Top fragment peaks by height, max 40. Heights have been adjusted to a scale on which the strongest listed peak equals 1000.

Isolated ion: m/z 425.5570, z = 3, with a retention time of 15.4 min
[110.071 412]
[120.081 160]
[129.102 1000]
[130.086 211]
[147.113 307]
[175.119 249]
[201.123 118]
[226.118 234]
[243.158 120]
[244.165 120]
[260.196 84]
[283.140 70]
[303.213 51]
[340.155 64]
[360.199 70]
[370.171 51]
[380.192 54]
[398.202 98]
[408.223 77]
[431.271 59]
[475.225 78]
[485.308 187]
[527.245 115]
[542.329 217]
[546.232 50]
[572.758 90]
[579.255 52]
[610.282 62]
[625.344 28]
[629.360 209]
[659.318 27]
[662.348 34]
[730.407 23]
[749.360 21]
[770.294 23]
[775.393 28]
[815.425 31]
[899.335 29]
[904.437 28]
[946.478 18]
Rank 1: EAKSETSGPQIK, probability 99%
Modified residues: none | Precursor error: -1.7 ppm | Explained intensity: 55% | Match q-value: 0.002 | Protein match: Nuclear migration protein nudC (NUDC, Q9Y266) | Location: 94-105 | Taxon: Homo sapiens
Assignments:
[110.071 412] = n/a
[120.081 160] = n/a
[129.102 1000] = y1-H2O
[130.086 211] = y1-NH3
[147.113 307] = y1
[175.119 249] = n/a
[201.123 118] = n/a
[226.118 234] = n/a
[243.158 120] = y4++
[244.165 120] = n/a
[260.196 84] = y2
[283.140 70] = internal GPQ
[303.213 51] = n/a
[340.155 64] = n/a
[360.199 70] = n/a
[370.171 51] = internal SGPQ
[380.192 54] = n/a
[398.202 98] = b4-H2O
[408.223 77] = n/a
[431.271 59] = n/a
[475.225 78] = n/a
[485.308 187] = y4
[527.245 115] = b5-H2O
[542.329 217] = y5
[546.232 50] = n/a
[572.758 90] = n/a
[579.255 52] = n/a
[610.282 62] = n/a
[625.344 28] = n/a
[629.360 209] = y6
[659.318 27] = n/a
[662.348 34] = n/a
[730.407 23] = y7
[749.360 21] = n/a
[770.294 23] = n/a
[775.393 28] = n/a
[815.425 31] = n/a
[899.335 29] = n/a
[904.437 28] = n/a
[946.478 18] = y9

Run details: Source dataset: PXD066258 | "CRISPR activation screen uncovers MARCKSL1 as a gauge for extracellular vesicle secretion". The sample is from Homo sapiens. The study asks how cells balance plasma membrane budding and late endosome fusion in extracellular vesicle release, following up a CRISPRa screen that identified MARCKSL1 as a regulator of CD63 surface display. These runs are gel bands from TurboID proximity biotinylation pull-downs used to find MARCKSL1 interaction partners in human cells. Protein digestion was performed with trypsin. MS2 fragmentation method: HCD.